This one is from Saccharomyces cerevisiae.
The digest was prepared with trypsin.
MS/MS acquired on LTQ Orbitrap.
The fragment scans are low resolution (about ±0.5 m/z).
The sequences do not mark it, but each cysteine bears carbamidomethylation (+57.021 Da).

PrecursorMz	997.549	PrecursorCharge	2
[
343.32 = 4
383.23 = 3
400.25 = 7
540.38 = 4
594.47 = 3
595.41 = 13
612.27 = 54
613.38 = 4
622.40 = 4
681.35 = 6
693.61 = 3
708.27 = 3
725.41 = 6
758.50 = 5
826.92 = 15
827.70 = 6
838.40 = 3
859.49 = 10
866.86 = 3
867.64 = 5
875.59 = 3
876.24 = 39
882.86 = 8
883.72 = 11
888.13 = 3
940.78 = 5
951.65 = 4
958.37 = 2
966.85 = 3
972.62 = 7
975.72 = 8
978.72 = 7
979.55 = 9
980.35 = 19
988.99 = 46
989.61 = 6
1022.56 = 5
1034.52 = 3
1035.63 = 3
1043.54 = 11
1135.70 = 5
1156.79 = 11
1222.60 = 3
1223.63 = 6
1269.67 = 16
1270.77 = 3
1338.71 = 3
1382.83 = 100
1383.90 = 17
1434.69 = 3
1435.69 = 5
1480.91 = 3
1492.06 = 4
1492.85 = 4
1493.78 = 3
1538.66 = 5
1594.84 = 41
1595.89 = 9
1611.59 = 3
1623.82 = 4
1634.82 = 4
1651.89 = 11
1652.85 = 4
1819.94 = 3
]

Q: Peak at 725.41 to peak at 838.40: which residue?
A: Delta = 112.99; match: leucine or isoleucine (L/I) (residue mass 113.08).

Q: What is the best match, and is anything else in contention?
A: NERPDIIIAITGGGMIPAR 0.99

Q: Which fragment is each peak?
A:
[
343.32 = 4 y3
383.23 = 3 b3-NH3
400.25 = 7 b3
540.38 = 4 ?
594.47 = 3 ?
595.41 = 13 b5-NH3
612.27 = 54 b5
613.38 = 4 b5 iso1
622.40 = 4 ?
681.35 = 6 ?
693.61 = 3 ?
708.27 = 3 b6-NH3
725.41 = 6 b6
758.50 = 5 y8
826.92 = 15 b16^2+
827.70 = 6 ?
838.40 = 3 b7
859.49 = 10 y9
866.86 = 3 ?
867.64 = 5 ?
875.59 = 3 ?
876.24 = 39 y17^2+
882.86 = 8 ?
883.72 = 11 ?
888.13 = 3 ?
940.78 = 5 y18^2+
951.65 = 4 b8
958.37 = 2 ?
966.85 = 3 ?
972.62 = 7 y10
975.72 = 8 ?
978.72 = 7 ?
979.55 = 9 ?
980.35 = 19 ?
988.99 = 46 ?
989.61 = 6 ?
1022.56 = 5 b9
1034.52 = 3 ?
1035.63 = 3 ?
1043.54 = 11 y11
1135.70 = 5 b10
1156.79 = 11 y12
1222.60 = 3 ?
1223.63 = 6 ?
1269.67 = 16 y13
1270.77 = 3 y13 iso1
1338.71 = 3 ?
1382.83 = 100 y14
1383.90 = 17 y14 iso1
1434.69 = 3 ?
1435.69 = 5 ?
1480.91 = 3 y15-NH3
1492.06 = 4 ?
1492.85 = 4 ?
1493.78 = 3 ?
1538.66 = 5 b15
1594.84 = 41 y16
1595.89 = 9 y16 iso1
1611.59 = 3 ?
1623.82 = 4 ?
1634.82 = 4 b16-NH3
1651.89 = 11 b16
1652.85 = 4 b16 iso1
1819.94 = 3 b18
]